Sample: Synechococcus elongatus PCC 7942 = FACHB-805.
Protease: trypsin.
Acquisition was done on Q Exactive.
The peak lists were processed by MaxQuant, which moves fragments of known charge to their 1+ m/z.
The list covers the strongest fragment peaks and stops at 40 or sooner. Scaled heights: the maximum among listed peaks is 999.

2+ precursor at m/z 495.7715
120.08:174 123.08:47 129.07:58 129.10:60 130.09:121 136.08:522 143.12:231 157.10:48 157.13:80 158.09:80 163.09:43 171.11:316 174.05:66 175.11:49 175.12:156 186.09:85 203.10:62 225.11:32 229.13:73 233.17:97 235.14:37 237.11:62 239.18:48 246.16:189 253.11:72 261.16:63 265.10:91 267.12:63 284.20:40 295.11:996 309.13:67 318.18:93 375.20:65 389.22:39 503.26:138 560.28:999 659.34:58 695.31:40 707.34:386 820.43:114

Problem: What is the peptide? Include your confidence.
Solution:
* VAIFGNAGGGK (99%)

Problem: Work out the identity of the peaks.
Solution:
y3: 261.16
y4: 318.18
y5: 389.22
y6: 503.26
y7: 560.28
y8: 707.34
y9: 820.43
b2: 171.11
b3: 284.20
y1-H2O: 129.10
y1-NH3: 130.09
a2: 143.12
int AG: 129.07
int NA-CO: 158.09
int NA: 186.09
immonium F: 120.08

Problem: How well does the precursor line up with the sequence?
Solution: Theoretical m/z = 495.7720, thus error = -1.0 ppm.

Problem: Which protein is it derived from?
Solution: Adenylate kinase (Synpcc7942_1634, Q31MQ5), residues 4 to 14.